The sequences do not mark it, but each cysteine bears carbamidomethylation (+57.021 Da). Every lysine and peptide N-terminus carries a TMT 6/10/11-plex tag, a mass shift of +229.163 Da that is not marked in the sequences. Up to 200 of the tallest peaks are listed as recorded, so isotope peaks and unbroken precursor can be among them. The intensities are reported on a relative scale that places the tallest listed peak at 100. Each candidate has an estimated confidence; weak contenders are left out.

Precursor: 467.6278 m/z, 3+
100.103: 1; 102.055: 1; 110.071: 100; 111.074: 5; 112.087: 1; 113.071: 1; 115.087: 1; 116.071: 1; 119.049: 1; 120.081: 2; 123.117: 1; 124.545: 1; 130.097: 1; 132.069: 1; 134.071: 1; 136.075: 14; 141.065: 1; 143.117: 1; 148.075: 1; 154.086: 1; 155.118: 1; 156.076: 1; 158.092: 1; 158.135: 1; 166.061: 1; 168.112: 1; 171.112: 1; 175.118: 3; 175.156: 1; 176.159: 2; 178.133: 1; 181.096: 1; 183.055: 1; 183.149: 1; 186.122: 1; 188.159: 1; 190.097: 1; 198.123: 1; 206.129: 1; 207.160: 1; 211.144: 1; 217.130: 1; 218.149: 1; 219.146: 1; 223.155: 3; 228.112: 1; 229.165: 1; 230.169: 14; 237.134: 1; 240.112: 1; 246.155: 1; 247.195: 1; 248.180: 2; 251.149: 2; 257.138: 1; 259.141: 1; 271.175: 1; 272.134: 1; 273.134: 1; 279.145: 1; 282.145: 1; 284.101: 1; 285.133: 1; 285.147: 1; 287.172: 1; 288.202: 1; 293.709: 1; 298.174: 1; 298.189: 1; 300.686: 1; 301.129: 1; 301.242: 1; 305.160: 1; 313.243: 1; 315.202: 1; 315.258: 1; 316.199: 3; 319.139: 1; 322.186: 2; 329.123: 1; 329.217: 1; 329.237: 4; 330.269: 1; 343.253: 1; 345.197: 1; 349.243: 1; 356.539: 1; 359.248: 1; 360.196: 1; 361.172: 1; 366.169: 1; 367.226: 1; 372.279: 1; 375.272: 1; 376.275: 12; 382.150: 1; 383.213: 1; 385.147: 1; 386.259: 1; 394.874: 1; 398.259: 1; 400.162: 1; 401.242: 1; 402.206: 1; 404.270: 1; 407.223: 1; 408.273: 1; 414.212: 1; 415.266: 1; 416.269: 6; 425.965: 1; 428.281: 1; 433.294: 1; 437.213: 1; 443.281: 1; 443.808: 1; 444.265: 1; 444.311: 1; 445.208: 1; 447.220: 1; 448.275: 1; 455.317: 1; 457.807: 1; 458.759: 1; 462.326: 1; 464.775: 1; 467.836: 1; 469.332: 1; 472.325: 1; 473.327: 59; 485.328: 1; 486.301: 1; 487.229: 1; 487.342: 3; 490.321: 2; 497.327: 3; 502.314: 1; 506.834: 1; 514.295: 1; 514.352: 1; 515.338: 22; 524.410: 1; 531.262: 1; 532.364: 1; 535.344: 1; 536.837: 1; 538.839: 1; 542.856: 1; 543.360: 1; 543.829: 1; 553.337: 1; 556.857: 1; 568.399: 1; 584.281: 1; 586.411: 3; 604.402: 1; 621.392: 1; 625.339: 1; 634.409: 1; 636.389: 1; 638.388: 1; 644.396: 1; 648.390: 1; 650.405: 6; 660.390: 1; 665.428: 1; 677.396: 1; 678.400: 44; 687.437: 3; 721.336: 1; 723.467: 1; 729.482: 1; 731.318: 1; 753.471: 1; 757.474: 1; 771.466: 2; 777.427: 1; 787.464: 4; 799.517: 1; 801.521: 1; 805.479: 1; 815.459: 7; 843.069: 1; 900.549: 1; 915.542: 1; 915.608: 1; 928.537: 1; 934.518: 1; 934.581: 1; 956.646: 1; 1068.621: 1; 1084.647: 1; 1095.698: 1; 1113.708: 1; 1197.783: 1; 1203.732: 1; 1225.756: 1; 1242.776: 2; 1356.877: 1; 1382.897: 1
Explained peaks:
  110.071 Imm-H
  473.327 y2
  678.400 b4
  515.338 b3
  230.169 intact tag
  136.075 Imm-Y
  376.275 y1
  815.459 b5
  416.269 b2
  650.405 a4
  111.074 Imm-H 13C
  329.237 b1
  787.464 a5
  487.342 a3
  586.411 y3
  223.155 int HL-CO
  497.327 b3-H2O
  251.149 int HL
  301.242 a1
  273.134 int YH-CO
  455.317 y2-H2O
  900.549 a6
  398.259 b2-H2O
  183.149 int LP-CO
  301.129 int YH
  568.399 y3-H2O
  723.467 y4
  660.390 b4-H2O
  359.248 y1-NH3
  928.537 b6
  211.144 int LP
  487.229 int SVYH
  293.709 y3++
  464.775 b6++
  414.212 int YHL
Assignment: VSVYHLPK, 99%
Modifications: only the fixed ones; Elemental formula: C61[13C]8H111N13[15N]2O15; Mass error: +1.6 ppm; Backbone bonds with an ion: 7 of 7; Protein's organism: Nematostella vectensis; Precursor neutral mass: 1399.862 Da; Stretches of unproven order: none

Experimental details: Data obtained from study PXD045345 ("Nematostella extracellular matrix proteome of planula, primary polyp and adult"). Sample organism: Nematostella vectensis. Protein cleavage by trypsin. Source instrument: Q Exactive.